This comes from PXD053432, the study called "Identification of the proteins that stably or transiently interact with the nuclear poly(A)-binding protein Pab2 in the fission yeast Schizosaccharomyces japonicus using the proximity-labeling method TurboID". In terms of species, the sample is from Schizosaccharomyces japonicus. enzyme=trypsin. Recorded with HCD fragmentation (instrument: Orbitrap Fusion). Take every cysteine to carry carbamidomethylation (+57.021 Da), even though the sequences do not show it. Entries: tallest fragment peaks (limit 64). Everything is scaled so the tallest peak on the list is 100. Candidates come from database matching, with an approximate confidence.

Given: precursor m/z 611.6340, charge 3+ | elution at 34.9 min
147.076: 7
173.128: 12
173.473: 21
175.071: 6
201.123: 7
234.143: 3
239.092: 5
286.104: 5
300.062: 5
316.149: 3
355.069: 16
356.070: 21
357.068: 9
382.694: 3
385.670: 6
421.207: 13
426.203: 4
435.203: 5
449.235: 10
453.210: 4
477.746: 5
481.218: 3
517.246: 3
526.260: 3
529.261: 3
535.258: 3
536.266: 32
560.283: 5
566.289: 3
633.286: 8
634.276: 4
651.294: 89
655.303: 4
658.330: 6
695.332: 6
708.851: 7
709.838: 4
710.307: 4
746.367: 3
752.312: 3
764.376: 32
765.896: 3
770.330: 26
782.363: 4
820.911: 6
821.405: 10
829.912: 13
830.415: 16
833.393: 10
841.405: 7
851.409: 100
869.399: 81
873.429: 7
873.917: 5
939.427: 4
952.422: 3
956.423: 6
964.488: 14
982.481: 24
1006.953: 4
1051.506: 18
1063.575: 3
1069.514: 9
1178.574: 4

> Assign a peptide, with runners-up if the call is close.
1) SSELTHDVISLDSSQSK, probability 99%

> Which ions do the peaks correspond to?
a2 147.076; int. IS-CO 173.128; b2 175.071; int. IS 201.123; y2 234.143; b3-H2O 286.104; int. SLD 316.149; y7++ 382.694; b7++ 385.670; y8++ 426.203; b8++ 435.203; y4 449.235; int. THDV 453.210; b10-H2O++ 526.260; b10++ 535.258; y5 536.266; y6-H2O 633.286; y6 651.294; b6 655.303; y12++ 658.330; y13++ 708.851; y7-H2O 746.367; b7-H2O 752.312; y7 764.376; b7 770.330; y15-H2O++ 820.911; y15-NH3++ 821.405; y15++ 829.912; y15++ 13C 830.415; y8-H2O 833.393; a8 841.405; y8 851.409; b8 869.399; y16++ 873.429; y9 964.488; b9 982.481; b10-H2O 1051.506; b10 1069.514

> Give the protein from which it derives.
M-phase phosphoprotein 6 family protein (mpp6, B6JXW9), residues 147 to 163.

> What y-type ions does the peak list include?
y2, y4, y5, y6, y7, y8, y9, y12, y13, y15 and y16.